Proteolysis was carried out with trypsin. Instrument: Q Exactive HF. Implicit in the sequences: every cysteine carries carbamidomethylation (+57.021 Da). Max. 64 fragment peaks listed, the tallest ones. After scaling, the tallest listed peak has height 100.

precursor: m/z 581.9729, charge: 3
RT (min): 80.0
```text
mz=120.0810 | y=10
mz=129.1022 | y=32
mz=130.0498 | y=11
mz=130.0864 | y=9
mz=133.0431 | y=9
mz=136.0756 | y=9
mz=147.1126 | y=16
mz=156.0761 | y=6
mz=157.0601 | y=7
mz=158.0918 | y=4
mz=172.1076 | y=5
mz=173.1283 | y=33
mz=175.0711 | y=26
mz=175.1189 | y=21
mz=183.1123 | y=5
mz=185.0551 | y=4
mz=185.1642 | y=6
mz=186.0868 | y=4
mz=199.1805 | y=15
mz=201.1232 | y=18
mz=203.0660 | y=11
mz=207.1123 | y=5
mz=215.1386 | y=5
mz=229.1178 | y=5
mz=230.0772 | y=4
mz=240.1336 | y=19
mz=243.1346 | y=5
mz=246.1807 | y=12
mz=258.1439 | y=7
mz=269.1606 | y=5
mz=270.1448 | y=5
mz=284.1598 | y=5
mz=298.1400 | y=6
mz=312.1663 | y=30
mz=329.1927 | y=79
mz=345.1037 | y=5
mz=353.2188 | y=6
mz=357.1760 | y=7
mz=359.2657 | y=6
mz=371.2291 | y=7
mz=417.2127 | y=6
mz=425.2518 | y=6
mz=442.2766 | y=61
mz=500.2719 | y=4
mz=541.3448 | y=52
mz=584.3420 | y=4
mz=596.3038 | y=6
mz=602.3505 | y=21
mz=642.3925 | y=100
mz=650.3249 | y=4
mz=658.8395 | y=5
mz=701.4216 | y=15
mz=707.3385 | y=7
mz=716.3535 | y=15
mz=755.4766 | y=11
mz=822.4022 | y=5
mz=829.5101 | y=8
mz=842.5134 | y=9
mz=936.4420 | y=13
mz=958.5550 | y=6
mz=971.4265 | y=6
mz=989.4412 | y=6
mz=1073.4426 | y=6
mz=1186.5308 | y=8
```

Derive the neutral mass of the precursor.
Multiplying (m/z − 1.00728) by 3 gives a neutral mass of 1742.897 Da.

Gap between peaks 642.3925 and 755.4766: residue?
Taking the difference yields 113.0841, in agreement with leucine or isoleucine (L/I), residue mass 113.0841.

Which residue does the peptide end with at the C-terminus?
Arginine, written R.

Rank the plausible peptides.
EKLENAGCSLTVLPGR
Probability correct: 99%

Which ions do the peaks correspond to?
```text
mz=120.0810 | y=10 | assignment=n/a
mz=129.1022 | y=32 | assignment=n/a
mz=130.0498 | y=11 | assignment=n/a
mz=130.0864 | y=9 | assignment=n/a
mz=133.0431 | y=9 | assignment=imm C(cam)
mz=136.0756 | y=9 | assignment=n/a
mz=147.1126 | y=16 | assignment=n/a
mz=156.0761 | y=6 | assignment=n/a
mz=157.0601 | y=7 | assignment=n/a
mz=158.0918 | y=4 | assignment=y1-NH3
mz=172.1076 | y=5 | assignment=n/a
mz=173.1283 | y=33 | assignment=internal SL-CO
mz=175.0711 | y=26 | assignment=n/a
mz=175.1189 | y=21 | assignment=y1
mz=183.1123 | y=5 | assignment=internal SL-H2O
mz=185.0551 | y=4 | assignment=n/a
mz=185.1642 | y=6 | assignment=n/a
mz=186.0868 | y=4 | assignment=internal NA
mz=199.1805 | y=15 | assignment=n/a
mz=201.1232 | y=18 | assignment=internal SL
mz=203.0660 | y=11 | assignment=n/a
mz=207.1123 | y=5 | assignment=n/a
mz=215.1386 | y=5 | assignment=internal LT
mz=229.1178 | y=5 | assignment=n/a
mz=230.0772 | y=4 | assignment=n/a
mz=240.1336 | y=19 | assignment=b2-H2O
mz=243.1346 | y=5 | assignment=internal LE
mz=246.1807 | y=12 | assignment=n/a
mz=258.1439 | y=7 | assignment=b2
mz=269.1606 | y=5 | assignment=n/a
mz=270.1448 | y=5 | assignment=n/a
mz=284.1598 | y=5 | assignment=n/a
mz=298.1400 | y=6 | assignment=n/a
mz=312.1663 | y=30 | assignment=y3-NH3
mz=329.1927 | y=79 | assignment=y3
mz=345.1037 | y=5 | assignment=n/a
mz=353.2188 | y=6 | assignment=b3-H2O
mz=357.1760 | y=7 | assignment=internal LEN
mz=359.2657 | y=6 | assignment=n/a
mz=371.2291 | y=7 | assignment=b3
mz=417.2127 | y=6 | assignment=n/a
mz=425.2518 | y=6 | assignment=y4-NH3
mz=442.2766 | y=61 | assignment=y4
mz=500.2719 | y=4 | assignment=b4
mz=541.3448 | y=52 | assignment=y5
mz=584.3420 | y=4 | assignment=n/a
mz=596.3038 | y=6 | assignment=b5-H2O
mz=602.3505 | y=21 | assignment=n/a
mz=642.3925 | y=100 | assignment=y6
mz=650.3249 | y=4 | assignment=n/a
mz=658.8395 | y=5 | assignment=n/a
mz=701.4216 | y=15 | assignment=n/a
mz=707.3385 | y=7 | assignment=n/a
mz=716.3535 | y=15 | assignment=n/a
mz=755.4766 | y=11 | assignment=y7
mz=822.4022 | y=5 | assignment=n/a
mz=829.5101 | y=8 | assignment=n/a
mz=842.5134 | y=9 | assignment=y8
mz=936.4420 | y=13 | assignment=n/a
mz=958.5550 | y=6 | assignment=n/a
mz=971.4265 | y=6 | assignment=b9-H2O
mz=989.4412 | y=6 | assignment=b9
mz=1073.4426 | y=6 | assignment=n/a
mz=1186.5308 | y=8 | assignment=b11-NH3
```
Another precursor seems to contribute: DSLDNDEEKVGADIVK [z=3] - y1 147.1126, b2 203.0660, y2 246.1807, y3 359.2657, y6 602.3505, y7 701.4216, y8 829.5101, y9 958.5550